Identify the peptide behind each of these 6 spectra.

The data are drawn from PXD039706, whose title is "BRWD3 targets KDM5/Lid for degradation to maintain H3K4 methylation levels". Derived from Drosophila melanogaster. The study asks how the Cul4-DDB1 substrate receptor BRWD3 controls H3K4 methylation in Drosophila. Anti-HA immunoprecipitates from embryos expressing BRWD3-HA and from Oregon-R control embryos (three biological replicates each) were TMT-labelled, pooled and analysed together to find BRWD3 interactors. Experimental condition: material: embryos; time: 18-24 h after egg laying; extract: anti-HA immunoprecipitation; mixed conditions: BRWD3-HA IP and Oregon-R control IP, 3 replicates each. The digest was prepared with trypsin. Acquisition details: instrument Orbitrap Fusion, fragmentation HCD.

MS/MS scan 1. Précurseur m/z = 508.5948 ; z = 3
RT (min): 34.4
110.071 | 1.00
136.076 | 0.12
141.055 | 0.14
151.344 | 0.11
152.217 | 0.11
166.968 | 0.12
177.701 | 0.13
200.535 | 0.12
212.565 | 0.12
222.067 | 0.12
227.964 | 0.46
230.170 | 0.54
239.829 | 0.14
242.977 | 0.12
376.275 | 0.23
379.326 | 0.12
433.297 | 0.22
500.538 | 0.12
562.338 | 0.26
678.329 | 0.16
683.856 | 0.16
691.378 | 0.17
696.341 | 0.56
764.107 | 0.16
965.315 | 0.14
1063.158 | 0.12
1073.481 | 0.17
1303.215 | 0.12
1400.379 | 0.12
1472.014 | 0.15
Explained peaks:
- 376.275: y1
- 433.297: y2
- 562.338: y3
- 691.378: y4
- 696.341: b4
- 678.329: b4-H2O
- 1073.481: b7-H2O
- 110.071: imm. H
- 136.076: imm. Y
- 230.170: intact tag
Assignment: (tmt)-YESSHEEGK(tmt)
Assignment confidence: 0.99
Alternatives: none found
Modifications: a TMT 6/10/11-plex tag on the N-terminus and a TMT 6/10/11-plex tag on K9; Monoisotopic mass: 1522.7669 Da; From protein: Transcription initiation factor TFIID subunit 2 (Taf2, Q24325); Protein positions: 1133-1141; Order taken from the database: Y1-S4

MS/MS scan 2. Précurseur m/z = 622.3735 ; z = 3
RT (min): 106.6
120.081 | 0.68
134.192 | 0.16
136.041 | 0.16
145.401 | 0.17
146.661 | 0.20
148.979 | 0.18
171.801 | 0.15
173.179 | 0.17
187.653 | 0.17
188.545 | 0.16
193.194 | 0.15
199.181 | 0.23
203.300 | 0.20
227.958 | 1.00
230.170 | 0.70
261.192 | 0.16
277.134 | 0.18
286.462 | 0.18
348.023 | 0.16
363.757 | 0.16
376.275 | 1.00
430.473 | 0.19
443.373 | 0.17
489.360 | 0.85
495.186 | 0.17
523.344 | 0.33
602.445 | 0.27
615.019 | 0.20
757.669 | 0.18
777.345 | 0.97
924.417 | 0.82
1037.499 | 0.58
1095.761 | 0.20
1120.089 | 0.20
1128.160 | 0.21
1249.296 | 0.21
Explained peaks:
- 376.275: y1
- 489.360: y2
- 602.445: y3
- 777.345: b5
- 924.417: b6
- 1037.499: b7
- 120.081: imm. F
- 230.170: intact tag
Assignment: (tmt)-SEESDFLLLILK(tmt)
Assignment confidence: 0.99
Alternatives: none found
Modifications: a TMT 6/10/11-plex tag on the N-terminus and a TMT 6/10/11-plex tag on K12; Monoisotopic mass: 1864.0963 Da; From protein: Putative ATP-dependent RNA helicase DHX57 (Dmel\CG1582, Q9VZ55); Protein positions: 590-601; Order taken from the database: S1-D5

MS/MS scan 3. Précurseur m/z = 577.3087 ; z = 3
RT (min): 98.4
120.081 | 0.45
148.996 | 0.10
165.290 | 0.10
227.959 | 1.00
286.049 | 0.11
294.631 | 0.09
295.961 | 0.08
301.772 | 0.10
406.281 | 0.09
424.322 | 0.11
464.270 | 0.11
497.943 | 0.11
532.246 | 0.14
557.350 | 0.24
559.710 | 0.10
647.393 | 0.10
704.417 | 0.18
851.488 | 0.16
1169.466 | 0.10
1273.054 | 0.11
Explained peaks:
- 532.246: y4
- 557.350: b3
- 704.417: b4
- 851.488: b5
- 120.081: imm. F
Assignment: (tmt)-VIDFFVTFENNR
Assignment confidence: 0.90
Alternatives: none found
Modifications: a TMT 6/10/11-plex tag on the N-terminus; Monoisotopic mass: 1728.9038 Da; From protein: Lethal(2) giant larvae protein (l(2)gl, P08111); Protein positions: 328-339; Order taken from the database: V1-D3, V6-F8, E9-R12

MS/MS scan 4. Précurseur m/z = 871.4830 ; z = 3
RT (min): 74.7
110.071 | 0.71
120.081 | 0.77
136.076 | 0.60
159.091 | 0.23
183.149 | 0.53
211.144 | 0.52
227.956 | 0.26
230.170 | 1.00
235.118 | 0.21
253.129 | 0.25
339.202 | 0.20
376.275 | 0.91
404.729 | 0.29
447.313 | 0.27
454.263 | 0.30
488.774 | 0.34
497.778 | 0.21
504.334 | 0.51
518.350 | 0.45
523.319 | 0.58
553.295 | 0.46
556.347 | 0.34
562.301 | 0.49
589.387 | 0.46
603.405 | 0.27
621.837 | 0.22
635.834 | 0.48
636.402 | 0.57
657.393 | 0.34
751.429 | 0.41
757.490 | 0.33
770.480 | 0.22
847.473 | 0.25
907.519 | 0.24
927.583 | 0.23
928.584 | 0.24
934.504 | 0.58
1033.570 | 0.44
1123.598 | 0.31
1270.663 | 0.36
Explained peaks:
- 376.275: y1
- 504.334: y2
- 603.405: y3
- 847.473: y5
- 934.504: y6
- 1033.570: y7
- 523.319: b3
- 636.402: b4
- 751.429: b5
- 404.729: b6^2
- 907.519: b7
- 454.263: b7^2
- 497.778: b8^2
- 1123.598: b9
- 562.301: b9^2
- 1270.663: b10
- 635.834: b10^2
- 488.774: b8-H2O^2
- 553.295: b9-H2O^2
- 183.149: int(PL-CO)
- 211.144: int(PL)
- 110.071: imm. H
- 120.081: imm. F
- 230.170: intact tag
Assignment: (tmt)-GHVIDGVSEFPLVVSDEVQK(tmt)
Assignment confidence: 0.99
Alternatives: none found
Modifications: a TMT 6/10/11-plex tag on the N-terminus and a TMT 6/10/11-plex tag on K20; Monoisotopic mass: 2611.4263 Da; Order taken from the database: G1-V3, P11-V13, D16-E17

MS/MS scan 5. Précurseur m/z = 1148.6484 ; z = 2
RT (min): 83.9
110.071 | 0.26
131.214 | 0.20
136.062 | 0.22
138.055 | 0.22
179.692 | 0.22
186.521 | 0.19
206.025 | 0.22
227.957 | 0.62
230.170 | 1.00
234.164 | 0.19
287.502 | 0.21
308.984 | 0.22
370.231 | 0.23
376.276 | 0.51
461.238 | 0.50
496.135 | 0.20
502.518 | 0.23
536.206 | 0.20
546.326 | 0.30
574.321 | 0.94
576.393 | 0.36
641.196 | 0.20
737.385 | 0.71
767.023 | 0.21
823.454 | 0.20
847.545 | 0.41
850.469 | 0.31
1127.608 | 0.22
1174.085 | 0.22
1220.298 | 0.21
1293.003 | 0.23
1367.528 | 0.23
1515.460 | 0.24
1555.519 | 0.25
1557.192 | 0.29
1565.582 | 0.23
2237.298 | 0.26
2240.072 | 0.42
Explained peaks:
- 376.276: y1
- 576.393: y3
- 847.545: y6
- 461.238: b2
- 574.321: b3
- 737.385: b4
- 850.469: b5
- 546.326: a3
- 230.170: intact tag
Assignment: (tmt)-C(cam)AIYIGC(cam)SPVVAISSLK(tmt)
Assignment confidence: 0.90
Alternatives: none found
Modifications: a TMT 6/10/11-plex tag on the N-terminus, carbamidomethylation on C1, carbamidomethylation on C7 and a TMT 6/10/11-plex tag on K17; Monoisotopic mass: 2295.2736 Da; From protein: Protein hu-li tai shao (hts, Q02645); Protein positions: 210-226; Order taken from the database: C1-A2, G6-V11, A12-S14, S15-L16

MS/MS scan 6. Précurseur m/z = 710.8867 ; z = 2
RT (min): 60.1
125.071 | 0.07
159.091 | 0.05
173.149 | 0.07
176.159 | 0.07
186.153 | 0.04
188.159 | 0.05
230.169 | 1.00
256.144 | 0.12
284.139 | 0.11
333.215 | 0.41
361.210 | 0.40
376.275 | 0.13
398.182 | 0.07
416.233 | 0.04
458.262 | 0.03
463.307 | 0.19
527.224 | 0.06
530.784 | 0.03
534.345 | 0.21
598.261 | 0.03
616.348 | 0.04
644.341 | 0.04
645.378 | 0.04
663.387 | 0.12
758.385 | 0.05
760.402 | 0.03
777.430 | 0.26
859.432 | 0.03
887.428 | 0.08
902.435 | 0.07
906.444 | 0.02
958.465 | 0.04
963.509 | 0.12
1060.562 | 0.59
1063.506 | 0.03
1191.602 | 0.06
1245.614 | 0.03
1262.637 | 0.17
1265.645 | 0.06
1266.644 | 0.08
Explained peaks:
- 376.275: y1
- 463.307: y2
- 534.345: y3
- 663.387: y4
- 777.430: y5
- 963.509: y6
- 1060.562: y7
- 530.784: y7^2
- 361.210: b1
- 458.262: b2
- 644.341: b3
- 758.385: b4
- 887.428: b5
- 958.465: b6
- 645.378: y4-H2O
- 760.402: y5-NH3
- 333.215: a1
- 616.348: a3
- 859.432: a5
- 256.144: int(PW-CO)
- 284.139: int(PW)
- 398.182: int(PWN)
- 527.224: int(PWNE)
- 598.261: int(PWNEA)
- 159.091: imm. W
- 230.169: intact tag
Assignment: (tmt)-MPWNEASK(tmt)
Assignment confidence: 0.99
Alternatives: none found
Modifications: a TMT 6/10/11-plex tag on the N-terminus and a TMT 6/10/11-plex tag on K8; Monoisotopic mass: 1419.7586 Da; From protein: Protein mesh (mesh, Q0KHY3); Protein positions: 765-772; Order taken from the database: none